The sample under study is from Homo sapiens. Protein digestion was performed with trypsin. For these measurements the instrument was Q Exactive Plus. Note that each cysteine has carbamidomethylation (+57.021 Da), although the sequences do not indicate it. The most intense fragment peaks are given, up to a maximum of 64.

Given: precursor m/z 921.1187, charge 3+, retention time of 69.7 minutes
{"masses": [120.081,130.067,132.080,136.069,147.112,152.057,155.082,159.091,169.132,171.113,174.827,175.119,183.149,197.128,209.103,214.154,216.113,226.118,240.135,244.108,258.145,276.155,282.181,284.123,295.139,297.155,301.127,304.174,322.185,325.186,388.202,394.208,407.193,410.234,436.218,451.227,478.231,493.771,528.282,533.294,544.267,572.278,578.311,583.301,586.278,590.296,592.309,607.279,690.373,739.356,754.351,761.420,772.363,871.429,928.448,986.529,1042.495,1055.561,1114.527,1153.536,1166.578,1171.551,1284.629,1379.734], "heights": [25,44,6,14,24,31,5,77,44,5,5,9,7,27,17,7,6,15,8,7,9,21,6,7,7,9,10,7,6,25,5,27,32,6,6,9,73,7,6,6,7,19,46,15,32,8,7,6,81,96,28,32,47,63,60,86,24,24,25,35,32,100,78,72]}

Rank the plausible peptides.
HALESSFVGWGLPVQS[Phospho]PQALVAMEK [99%]

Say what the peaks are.
immonium F at 120.081 | y2-NH3^2 at 130.067 | y1 at 147.112 | immonium W at 159.091 | int. PV-CO at 169.132 | int. GL at 171.113 | int. PV at 197.128 | b2 at 209.103 | int. GW-CO at 216.113 | b4^2 at 226.118 | int. GW at 244.108 | y2-H2O at 258.145 | y2 at 276.155 | int. PQA at 297.155 | int. GWG at 301.127 | b3-H2O at 304.174 | b3 at 322.185 | int. PVQ at 325.186 | y3 at 407.193 | b8^2 at 436.218 | b4 at 451.227 | y4 at 478.231 | y9^2 at 493.771 | y10-H3PO4^2 at 528.282 | b11^2 at 586.278 | y11-H3PO4^2 at 592.309 | b6-H2O at 607.279 | y6 at 690.373 | y13^2 at 739.356 | b7-H2O at 754.351 | y7 at 761.420 | b7 at 772.363 | b8 at 871.429 | b9 at 928.448 | y9 at 986.529 | y10-H3PO4 at 1055.561 | b10 at 1114.527 | y10 at 1153.536 | b11 at 1171.551 | b12 at 1284.629 | y13-H3PO4 at 1379.734

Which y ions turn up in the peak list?
y1, y2, y3, y4, y6, y7, y9, y10 and y13.

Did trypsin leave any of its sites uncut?
Missed sites: 0.

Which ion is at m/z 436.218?
Ion b8^2 is the peak at m/z 436.218: the first 8 residues (HALESSFV), charge 2+.

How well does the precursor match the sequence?
Taking 921.1188 as the calculated m/z, the error equals -0.1 ppm.